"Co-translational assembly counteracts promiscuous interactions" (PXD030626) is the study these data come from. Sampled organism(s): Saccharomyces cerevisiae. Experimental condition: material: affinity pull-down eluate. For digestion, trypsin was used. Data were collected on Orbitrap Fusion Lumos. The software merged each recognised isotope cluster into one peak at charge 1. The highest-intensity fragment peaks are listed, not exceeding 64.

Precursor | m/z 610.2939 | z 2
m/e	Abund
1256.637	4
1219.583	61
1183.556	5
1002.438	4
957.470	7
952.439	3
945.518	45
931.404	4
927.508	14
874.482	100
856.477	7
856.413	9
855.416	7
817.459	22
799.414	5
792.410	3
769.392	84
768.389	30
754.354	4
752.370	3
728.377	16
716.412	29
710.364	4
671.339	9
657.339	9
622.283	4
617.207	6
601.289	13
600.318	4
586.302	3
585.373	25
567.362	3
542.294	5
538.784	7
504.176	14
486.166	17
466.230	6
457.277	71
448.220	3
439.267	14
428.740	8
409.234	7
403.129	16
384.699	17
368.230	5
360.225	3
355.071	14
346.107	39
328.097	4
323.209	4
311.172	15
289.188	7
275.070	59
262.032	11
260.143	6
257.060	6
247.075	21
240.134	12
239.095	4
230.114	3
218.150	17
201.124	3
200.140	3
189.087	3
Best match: (fo)-DMAGTMKPAAAK
Assignment confidence: highly likely
PTMs: formylation on the N-terminus | Chemical formula: C50H86N14O17S2 | Calculated mass: 1218.5737 Da | Precursor error: -0.4 ppm | Cleavages seen: 10 of 11 | Neutral mass: 1218.573 Da
Fragment annotation: 200.140 -> y2-H2O, 201.124 -> y2-NH3, 218.150 -> y2, 230.114 -> internal AGT, 240.134 -> internal PAA, 247.075 -> a2, 257.060 -> b2-H2O, 260.143 -> internal MK, 275.070 -> b2, 289.188 -> y3, 311.172 -> internal PAAA, 328.097 -> b3-H2O, 346.107 -> b3, 360.225 -> y4, 368.230 -> internal KPAA, 403.129 -> b4, 409.234 -> y8++, 428.740 -> y9-H2O++, 457.277 -> y5, 486.166 -> b5-H2O, 504.176 -> b5, 538.784 -> y11++, 585.373 -> y6, 601.289 -> parent-H2O++, 617.207 -> b6-H2O, 716.412 -> y7, 817.459 -> y8, 856.477 -> y9-H2O, 874.482 -> y9, 927.508 -> y10-H2O, 931.404 -> b9, 945.518 -> y10, 1002.438 -> b10, 1219.583 -> parent